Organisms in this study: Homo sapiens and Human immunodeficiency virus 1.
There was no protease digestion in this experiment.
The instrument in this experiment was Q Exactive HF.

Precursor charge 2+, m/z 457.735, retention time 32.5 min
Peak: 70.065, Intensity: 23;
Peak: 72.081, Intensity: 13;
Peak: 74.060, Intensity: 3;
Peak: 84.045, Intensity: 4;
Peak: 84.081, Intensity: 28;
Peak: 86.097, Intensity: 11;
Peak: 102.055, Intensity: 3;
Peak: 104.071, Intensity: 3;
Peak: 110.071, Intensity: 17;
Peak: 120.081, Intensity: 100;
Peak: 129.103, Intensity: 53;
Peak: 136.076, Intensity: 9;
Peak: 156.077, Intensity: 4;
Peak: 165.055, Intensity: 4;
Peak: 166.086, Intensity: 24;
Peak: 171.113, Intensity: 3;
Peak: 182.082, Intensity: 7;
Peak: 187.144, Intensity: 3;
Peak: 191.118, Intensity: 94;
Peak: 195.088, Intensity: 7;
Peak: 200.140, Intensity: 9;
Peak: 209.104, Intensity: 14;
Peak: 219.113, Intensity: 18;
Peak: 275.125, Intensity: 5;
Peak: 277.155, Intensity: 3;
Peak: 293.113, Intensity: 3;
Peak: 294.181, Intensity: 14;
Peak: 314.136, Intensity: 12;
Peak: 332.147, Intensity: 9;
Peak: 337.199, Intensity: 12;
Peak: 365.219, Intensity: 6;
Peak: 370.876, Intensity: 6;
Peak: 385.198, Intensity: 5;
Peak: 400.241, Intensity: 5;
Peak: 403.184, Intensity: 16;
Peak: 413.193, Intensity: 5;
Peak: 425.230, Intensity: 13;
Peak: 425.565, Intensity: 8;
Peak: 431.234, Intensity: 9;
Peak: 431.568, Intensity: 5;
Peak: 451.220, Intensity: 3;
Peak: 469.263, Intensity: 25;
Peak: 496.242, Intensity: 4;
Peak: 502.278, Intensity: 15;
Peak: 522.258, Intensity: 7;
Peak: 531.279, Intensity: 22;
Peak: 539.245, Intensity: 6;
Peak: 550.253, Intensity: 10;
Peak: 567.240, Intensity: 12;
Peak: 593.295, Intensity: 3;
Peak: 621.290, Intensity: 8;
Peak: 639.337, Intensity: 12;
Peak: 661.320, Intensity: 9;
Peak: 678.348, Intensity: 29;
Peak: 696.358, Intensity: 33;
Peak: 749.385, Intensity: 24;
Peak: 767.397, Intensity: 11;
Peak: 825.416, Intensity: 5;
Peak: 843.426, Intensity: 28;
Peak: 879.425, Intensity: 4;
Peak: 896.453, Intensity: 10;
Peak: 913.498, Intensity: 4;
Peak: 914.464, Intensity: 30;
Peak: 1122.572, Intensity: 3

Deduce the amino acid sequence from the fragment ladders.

For precursor m/z 457.735 and charge 2+: neutral mass 913.455 Da.

The y series goes from the C-terminus, and its starting value is water plus a proton (19.018):
y1 166.086: +147.068 = F
y2 294.181: +128.095 = K
y3 365.219: +71.038 = A
y4 502.278: +137.059 = H
y5 639.337: +137.059 = H
y6 696.358: +57.021 = G
y7 843.426: +147.068 = F
Remainder from the last y ion to MH+: 71.04 = A

b fragments, read from the N-terminus, starting with one proton (1.007):
b2 219.113: +218.106 = a gap consistent with A + F
b4 413.193: +194.080 = a gap consistent with G + H
b5 550.253: +137.060 = H
b6 621.290: +71.037 = A
b7 749.385: +128.095 = K
Beyond the last b ion, up to the whole peptide (MH+, less water): 147.07 = F

The peptide in the match is AFGHHAKF, at 913.456 Da by calculation.

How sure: firm, 99%
Fragment annotation: 84.08 -> imm(K-NH3), 110.07 -> imm(H), 120.08 -> imm(F), 166.09 -> y1, 191.12 -> a2, 195.09 -> internal GH, 200.14 -> internal AK, 209.10 -> internal HA, 219.11 -> b2, 275.13 -> internal HH, 277.16 -> y2-NH3, 294.18 -> y2, 332.15 -> internal GHH, 337.20 -> internal HAK, 365.22 -> y3, 385.20 -> a4, 403.18 -> internal GHHA, 413.19 -> b4, 502.28 -> y4, 522.26 -> a5, 550.25 -> b5, 593.30 -> a6, 621.29 -> b6, 639.34 -> y5, 696.36 -> y6, 749.39 -> b7, 843.43 -> y7, 914.46 -> precursor